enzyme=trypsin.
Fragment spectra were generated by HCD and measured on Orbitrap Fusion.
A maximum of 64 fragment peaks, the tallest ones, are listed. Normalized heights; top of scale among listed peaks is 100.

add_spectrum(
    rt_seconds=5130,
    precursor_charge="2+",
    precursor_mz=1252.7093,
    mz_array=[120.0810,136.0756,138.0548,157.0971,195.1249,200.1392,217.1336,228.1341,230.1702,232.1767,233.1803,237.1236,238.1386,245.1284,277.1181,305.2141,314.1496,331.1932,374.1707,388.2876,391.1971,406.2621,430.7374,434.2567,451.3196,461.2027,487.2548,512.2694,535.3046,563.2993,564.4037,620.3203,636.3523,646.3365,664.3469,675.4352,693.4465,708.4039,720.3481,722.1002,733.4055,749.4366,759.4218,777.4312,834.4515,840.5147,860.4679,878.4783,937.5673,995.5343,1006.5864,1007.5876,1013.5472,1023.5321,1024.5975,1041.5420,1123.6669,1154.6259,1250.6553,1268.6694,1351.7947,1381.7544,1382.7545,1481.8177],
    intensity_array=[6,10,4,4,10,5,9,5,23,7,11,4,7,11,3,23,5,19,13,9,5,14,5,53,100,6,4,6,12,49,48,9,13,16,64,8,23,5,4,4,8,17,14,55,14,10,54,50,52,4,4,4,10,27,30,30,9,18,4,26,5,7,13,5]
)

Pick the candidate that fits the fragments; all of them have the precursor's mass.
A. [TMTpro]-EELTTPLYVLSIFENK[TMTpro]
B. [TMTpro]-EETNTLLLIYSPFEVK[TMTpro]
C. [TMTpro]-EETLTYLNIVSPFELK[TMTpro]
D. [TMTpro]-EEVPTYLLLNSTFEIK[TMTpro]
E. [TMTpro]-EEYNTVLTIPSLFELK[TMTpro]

Result: C, [TMTpro]-EETLTYLNIVSPFELK[TMTpro]. The b and y ion matches total 5 for A, 4 for B, 16 for C, 9 for D and 7 for E.

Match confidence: 99%
Peak labels: 451.32 (y1), 564.40 (y2), 693.45 (y3), 840.51 (y4), 937.57 (y5), 1024.60 (y6), 1123.67 (y7), 434.26 (b1), 563.30 (b2), 664.35 (b3), 777.43 (b4), 878.48 (b5), 1041.54 (b6), 1154.63 (b7), 1268.67 (b8), 1381.75 (b9), 675.44 (y3-H2O), 1006.59 (y6-H2O), 646.34 (b3-H2O), 759.42 (b4-H2O), 860.47 (b5-H2O), 1023.53 (b6-H2O), 1250.66 (b8-H2O), 406.26 (a1), 535.30 (a2), 636.35 (a3), 749.44 (a4), 1013.55 (a6), 200.14 (int. LN-CO), 217.13 (int. PF-CO), 228.13 (int. LN), 245.13 (int. PF), 277.12 (int. FE), 374.17 (int. PFE), 391.20 (int. YLN), 461.20 (int. SPFE), 487.25 (int. PFEL), 120.08 (imm(F)), 136.08 (imm(Y)), 305.21 (intact tag), 1007.59 (y6-H2O isotope)